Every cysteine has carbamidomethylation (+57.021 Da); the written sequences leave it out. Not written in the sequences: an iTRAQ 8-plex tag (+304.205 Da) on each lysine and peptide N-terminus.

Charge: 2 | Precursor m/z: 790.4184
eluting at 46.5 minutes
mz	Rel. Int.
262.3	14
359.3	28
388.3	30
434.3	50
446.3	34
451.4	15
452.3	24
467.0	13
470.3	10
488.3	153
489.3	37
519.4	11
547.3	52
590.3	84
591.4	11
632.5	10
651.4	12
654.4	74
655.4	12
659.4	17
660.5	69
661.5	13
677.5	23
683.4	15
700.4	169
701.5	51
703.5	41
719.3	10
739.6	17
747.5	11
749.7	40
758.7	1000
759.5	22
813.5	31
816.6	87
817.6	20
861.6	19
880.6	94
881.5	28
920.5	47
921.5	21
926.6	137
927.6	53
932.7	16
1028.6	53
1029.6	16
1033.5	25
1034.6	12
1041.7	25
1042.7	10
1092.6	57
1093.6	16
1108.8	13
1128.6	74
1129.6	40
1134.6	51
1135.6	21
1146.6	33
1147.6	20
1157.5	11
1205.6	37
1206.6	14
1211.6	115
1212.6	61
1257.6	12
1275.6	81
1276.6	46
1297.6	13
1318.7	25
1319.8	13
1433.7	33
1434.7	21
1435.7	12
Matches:
1) M[Oxidation]SDLIPDEALR | 99%
Formula: C60[13C]7H114N17[15N]O23S
Precursor error: -0.5 ppm
Share of listed intensity explained: 34%
Bonds covered: 7 of 10
Stretches of unproven order: P6-D7, A9-R11
Annotated peaks: 359.3: y3 | 452.3: b1 | 488.3: y4 | 489.3: y4 isotope | 654.4: b3 | 655.4: b3 isotope | 700.4: y6 | 701.5: y6 isotope | 813.5: y7 | 880.6: b5 | 881.5: b5 isotope | 926.6: y8 | 927.6: y8 isotope | 1041.7: y9 | 1042.7: y9 isotope | 1092.6: b7 | 1093.6: b7 isotope | 1128.6: y10 | 1129.6: y10 isotope | 1275.6: b9-NH3 | 1276.6: b9-NH3 isotope

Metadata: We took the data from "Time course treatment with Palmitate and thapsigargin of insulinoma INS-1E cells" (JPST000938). Biological source: Rattus rattus. Rat INS-1E insulinoma cells were treated with palmitate or thapsigargin over a time course (0, 4, 16, 24 h) in biological duplicate, each set labelled with iTRAQ 8-plex. The study maps the beta-cell proteome response to lipotoxicity and ER stress. Conditions of this sample: material: INS-1E insulinoma cells; strain: INS-1E. enzyme=trypsin. Mass spectrometer LTQ Orbitrap Velos, fragmentation CID. Low-resolution MS/MS; allow 0.5 m/z on fragment masses.